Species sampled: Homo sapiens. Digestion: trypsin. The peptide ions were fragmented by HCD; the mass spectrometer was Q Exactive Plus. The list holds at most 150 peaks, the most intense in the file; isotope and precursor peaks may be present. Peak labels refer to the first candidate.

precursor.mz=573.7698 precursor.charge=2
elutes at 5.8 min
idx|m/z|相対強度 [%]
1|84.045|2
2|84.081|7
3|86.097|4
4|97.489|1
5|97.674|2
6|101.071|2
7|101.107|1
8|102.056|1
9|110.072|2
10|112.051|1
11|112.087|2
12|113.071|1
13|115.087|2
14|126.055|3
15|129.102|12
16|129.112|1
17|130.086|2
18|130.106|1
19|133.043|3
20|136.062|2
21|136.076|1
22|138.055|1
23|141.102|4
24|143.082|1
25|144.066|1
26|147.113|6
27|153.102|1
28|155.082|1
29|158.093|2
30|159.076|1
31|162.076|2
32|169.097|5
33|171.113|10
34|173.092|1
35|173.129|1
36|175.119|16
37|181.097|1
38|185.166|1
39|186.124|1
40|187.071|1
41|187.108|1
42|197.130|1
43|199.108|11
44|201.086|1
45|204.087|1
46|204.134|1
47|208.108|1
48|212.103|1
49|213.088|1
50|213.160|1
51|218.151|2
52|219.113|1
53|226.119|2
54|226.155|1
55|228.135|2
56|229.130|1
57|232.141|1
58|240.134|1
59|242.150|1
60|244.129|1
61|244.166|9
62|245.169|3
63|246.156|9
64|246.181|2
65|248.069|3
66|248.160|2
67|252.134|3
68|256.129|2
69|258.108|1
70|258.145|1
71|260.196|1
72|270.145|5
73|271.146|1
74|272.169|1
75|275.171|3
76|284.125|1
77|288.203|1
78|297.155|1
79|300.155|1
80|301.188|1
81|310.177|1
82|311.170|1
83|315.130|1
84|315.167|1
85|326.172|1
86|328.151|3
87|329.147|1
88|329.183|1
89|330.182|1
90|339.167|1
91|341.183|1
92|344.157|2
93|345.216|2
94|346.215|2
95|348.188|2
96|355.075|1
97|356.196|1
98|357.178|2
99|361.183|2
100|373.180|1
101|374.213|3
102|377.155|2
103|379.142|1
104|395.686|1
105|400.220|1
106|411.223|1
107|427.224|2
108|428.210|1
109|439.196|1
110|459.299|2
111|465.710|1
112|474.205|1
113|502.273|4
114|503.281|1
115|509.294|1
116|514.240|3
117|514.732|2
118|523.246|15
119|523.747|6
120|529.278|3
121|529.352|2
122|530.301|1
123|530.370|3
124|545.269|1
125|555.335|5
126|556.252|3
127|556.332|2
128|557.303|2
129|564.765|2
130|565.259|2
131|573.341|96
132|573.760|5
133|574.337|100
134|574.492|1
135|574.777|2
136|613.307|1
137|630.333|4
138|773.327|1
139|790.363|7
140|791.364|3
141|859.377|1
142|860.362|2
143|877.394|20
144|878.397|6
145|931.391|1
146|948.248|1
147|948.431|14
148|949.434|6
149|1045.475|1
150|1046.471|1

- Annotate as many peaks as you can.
  175.119: y_1 +R | 246.156: y_2 +A | 374.213: y_3 +Q | 502.273: y_4 +Q | 630.333: y_5 +Q | 790.363: y_6 +C[+57.0215] | 395.686: y_6++ | 877.394: y_7 +S | 948.431: y_8 +A | 523.246: y_9++ +P | 199.108: b_2 +TP | 270.145: b_3 +A | 357.178: b_4 +S | 773.327: b_7 +C[+57.0215]QQ | 158.093: y_1-NH3 | 229.130: y_2-NH3 | 613.307: y_5-NH3 | 859.377: y_7-H2O | 860.362: y_7-NH3 | 465.710: y_8-H2O++ | 514.240: y_9-H2O++ | 514.732: y_9-NH3++ | 181.097: b_2-H2O | 252.134: b_3-H2O | 339.167: b_4-H2O | 171.113: a_2 | 242.150: a_3 | 329.183: a_4 | 564.765: prec-H2O++ | 565.259: prec-NH3++ | 141.102: int(PA-CO) | 159.076: int(AS) | 169.097: int(PA) | 248.069: int(SC[+57.0215]) | 256.129: int(PAS) | 84.045: Imm-Q-NH3 | 101.071: Imm-Q | 112.087: Imm-R-NH3 | 129.112: Imm-R | 133.043: Imm-C(cam) | 271.146: b_3 M+1 | 503.281: y_4 M+1 | 523.747: y_9++ M+1 | 791.364: y_6 M+1 | 878.397: y_7 M+1 | 949.434: y_8 M+1

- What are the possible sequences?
  TPASC[+57.0215]QQQAR (99%)